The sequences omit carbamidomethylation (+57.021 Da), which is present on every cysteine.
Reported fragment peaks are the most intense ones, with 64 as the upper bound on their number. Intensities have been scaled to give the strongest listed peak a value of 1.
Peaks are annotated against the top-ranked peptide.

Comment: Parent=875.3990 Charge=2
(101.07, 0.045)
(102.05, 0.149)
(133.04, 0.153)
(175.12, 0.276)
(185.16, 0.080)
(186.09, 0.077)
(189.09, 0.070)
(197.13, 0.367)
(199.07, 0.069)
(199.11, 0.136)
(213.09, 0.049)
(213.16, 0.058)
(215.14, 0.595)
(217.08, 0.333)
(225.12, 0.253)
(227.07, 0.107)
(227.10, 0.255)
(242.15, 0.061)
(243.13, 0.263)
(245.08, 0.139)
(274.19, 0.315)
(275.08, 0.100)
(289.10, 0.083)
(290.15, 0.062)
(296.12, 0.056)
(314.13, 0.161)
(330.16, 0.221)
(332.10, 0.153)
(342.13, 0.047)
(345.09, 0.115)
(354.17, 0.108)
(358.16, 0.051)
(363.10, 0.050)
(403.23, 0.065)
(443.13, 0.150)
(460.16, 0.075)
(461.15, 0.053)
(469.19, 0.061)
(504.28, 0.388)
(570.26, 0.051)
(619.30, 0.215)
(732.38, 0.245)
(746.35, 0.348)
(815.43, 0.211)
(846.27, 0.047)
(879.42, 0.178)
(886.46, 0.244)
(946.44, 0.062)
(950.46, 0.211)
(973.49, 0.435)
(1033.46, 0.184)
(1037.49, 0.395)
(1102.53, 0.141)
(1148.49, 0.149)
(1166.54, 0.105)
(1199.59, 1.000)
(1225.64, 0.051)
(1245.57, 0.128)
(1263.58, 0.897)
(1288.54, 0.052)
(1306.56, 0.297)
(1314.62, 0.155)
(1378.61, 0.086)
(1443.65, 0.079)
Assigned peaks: 175.12 y1 | 290.15 y2 | 403.23 y3 | 504.28 y4 | 619.30 y5 | 732.38 y6 | 879.42 y7 | 950.46 y8 | 1037.49 y9 | 1166.54 y10 | 1263.58 y11 | 1378.61 y12 | 243.13 b2 | 815.43 y7-CH4SO | 886.46 y8-CH4SO | 973.49 y9-CH4SO | 1102.53 y10-CH4SO | 1199.59 y11-CH4SO | 1245.57 y11-H2O | 1314.62 y12-CH4SO | 1443.65 y13-CH4SO | 225.12 b2-H2O | 354.17 b3-H2O | 469.19 b4-H2O | 102.05 a1 | 215.14 a2 | 296.12 PES-H2O internal | 314.13 PES internal | 330.16 LDT internal | 342.13 EDP internal | 358.16 LED internal
Candidate peptides:
* ELEDPESAM(ox)LDTLDR - almost certain
PTMs: oxidation on M9 | Error: +3.4 ppm | Cleavages seen: 13 of 14 | Stretches of unproven order: E1-L2

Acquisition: Enzyme used for proteolysis: trypsin. Data were collected on Orbitrap Fusion Lumos.